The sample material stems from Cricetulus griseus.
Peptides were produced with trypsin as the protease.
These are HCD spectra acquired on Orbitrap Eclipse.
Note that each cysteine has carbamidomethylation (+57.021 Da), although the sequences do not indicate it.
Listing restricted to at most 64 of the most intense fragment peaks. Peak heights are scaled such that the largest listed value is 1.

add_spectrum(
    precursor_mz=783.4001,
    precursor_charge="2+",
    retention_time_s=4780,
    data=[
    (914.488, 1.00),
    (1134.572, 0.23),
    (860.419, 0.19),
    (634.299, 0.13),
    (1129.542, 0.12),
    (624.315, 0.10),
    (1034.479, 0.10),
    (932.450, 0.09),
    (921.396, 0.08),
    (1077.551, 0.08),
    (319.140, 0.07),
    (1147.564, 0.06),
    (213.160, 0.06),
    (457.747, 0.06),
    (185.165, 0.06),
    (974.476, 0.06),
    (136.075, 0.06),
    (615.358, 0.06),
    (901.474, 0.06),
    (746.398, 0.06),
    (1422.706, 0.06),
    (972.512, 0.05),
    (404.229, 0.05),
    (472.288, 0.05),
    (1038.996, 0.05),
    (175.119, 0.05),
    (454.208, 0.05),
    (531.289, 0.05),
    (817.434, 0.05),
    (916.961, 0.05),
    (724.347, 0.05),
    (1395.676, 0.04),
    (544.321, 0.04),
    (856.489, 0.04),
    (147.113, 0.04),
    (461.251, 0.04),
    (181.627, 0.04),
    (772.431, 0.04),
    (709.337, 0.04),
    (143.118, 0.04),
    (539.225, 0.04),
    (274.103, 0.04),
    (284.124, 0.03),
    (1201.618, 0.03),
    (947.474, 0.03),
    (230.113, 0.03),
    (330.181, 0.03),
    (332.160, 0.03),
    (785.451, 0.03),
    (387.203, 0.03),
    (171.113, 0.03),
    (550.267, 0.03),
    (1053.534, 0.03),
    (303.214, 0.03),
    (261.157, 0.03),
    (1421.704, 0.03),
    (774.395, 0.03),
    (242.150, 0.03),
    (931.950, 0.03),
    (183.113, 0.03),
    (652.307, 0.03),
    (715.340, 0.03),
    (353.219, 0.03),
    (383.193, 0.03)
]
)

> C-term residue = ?
Arginine, symbol R.

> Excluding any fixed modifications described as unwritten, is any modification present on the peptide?
Nope.

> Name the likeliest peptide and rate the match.
* GIGGFGYPAMAAINAR (prob. 0.99)

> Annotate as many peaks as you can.
136.075  imm. Y
143.118  a(2)
171.113  b(2)
175.119  y(1)
319.140  internal-GGFG
332.160  internal-YPA
387.203  internal-MAAI
457.747  y(9) 2+
544.321  y(5)
615.358  y(6)
624.315  a(7)
634.299  b(7)-H2O
652.307  b(7)
746.398  y(7)
774.395  parent-H2O 2+
817.434  y(8)
914.488  y(9)
1077.551  y(10)
1134.572  y(11)
1395.676  y(14)

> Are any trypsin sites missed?
None.

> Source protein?
Protein disulfide-isomerase A6 (Pdia6, A0A8C2MCQ6), residues 355 to 370.

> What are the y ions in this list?
y1, y5, y6, y7, y8, y9, y10, y11 and y14.

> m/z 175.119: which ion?
m/z: 175.119 | Ion: y(1) | Description: the last residue (R), charge 1+